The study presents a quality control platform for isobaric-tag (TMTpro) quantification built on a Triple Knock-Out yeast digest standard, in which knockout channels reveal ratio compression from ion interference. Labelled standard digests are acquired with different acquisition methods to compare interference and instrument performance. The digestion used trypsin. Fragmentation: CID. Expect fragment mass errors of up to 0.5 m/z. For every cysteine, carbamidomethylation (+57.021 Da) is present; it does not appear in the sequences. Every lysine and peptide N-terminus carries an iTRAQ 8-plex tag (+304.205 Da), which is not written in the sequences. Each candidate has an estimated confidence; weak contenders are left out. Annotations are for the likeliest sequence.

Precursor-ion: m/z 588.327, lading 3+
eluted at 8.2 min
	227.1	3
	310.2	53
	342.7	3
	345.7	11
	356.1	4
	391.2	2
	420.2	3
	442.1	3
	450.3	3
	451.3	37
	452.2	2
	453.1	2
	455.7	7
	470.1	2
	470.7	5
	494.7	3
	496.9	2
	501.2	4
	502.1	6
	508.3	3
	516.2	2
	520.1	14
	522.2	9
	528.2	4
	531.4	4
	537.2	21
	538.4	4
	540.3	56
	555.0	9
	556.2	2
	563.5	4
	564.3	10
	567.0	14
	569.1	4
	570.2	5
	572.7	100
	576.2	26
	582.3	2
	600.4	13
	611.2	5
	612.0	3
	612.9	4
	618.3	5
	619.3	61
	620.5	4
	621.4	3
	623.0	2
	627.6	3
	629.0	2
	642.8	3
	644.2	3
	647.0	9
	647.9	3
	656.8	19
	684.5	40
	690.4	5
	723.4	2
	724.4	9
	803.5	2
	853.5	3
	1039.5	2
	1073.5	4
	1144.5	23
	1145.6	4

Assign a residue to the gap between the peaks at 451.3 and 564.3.
Peak-to-peak difference 113.0; matches leucine or isoleucine (L/I), residue mass 113.1.

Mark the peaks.
451.3 is y1 +K, 564.3 is y2 +L, 724.4 is y3 +C, 853.5 is y4 +E, 540.3 is y6++ +PE, 684.5 is b3 +HIE, 342.7 is b3++, 391.2 is b4++ +P, 455.7 is b5++ +E, 1039.5 is b6 +E, 520.1 is b6++, 600.4 is b7++ +C, 656.8 is b8++ +L, 537.2 is b2-H2O, 452.2 is y1 13C, 538.4 is b2-H2O 13C

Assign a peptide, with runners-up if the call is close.
HIEPEECLK (near certain, 99%)

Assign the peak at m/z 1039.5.
m/z 1039.5 is identified as b6, representing the first 6 residues (HIEPEE), charge 1+.

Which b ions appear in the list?
b3, b4, b5, b6, b7 and b8.